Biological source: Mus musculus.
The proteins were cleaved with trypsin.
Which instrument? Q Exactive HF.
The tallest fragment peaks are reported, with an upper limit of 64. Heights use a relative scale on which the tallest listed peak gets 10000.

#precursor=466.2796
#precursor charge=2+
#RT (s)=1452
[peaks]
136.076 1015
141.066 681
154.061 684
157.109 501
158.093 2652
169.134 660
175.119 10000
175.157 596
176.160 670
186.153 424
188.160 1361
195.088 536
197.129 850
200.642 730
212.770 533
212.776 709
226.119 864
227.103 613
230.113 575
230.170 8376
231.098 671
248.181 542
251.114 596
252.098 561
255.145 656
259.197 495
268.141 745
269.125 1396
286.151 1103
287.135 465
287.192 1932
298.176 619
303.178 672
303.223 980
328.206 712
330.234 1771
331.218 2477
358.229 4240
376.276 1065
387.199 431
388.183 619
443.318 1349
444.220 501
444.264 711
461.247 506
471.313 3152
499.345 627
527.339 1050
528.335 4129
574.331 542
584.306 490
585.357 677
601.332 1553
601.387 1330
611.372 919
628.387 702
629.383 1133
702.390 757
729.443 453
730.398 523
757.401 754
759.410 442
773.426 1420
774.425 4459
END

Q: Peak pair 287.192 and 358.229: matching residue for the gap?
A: The observed gap, 71.037, agrees with the residue mass of alanine (A), 71.037.

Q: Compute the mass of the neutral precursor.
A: Result 930.545 Da; calc: (m/z − 1.00728) × 2.

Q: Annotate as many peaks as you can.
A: 157.109 y1-H2O, 158.093 y1-NH3, 175.119 y1, 230.113 int TQ, 230.170 tag ion, 259.197 a1, 269.125 int GTQ-H2O, 286.151 y2-NH3, 287.135 int GTQ, 287.192 b1, 303.178 y2, 330.234 a2, 358.229 b2, 387.199 y3-NH3, 443.318 a3, 444.220 y4-NH3, 461.247 y4, 471.313 b3, 528.335 b4, 574.331 y5, 601.387 a5, 611.372 b5-H2O, 629.383 b5

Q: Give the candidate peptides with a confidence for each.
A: (tmt)-GALGTQR - secure, 98%

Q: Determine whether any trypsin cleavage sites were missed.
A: No, none.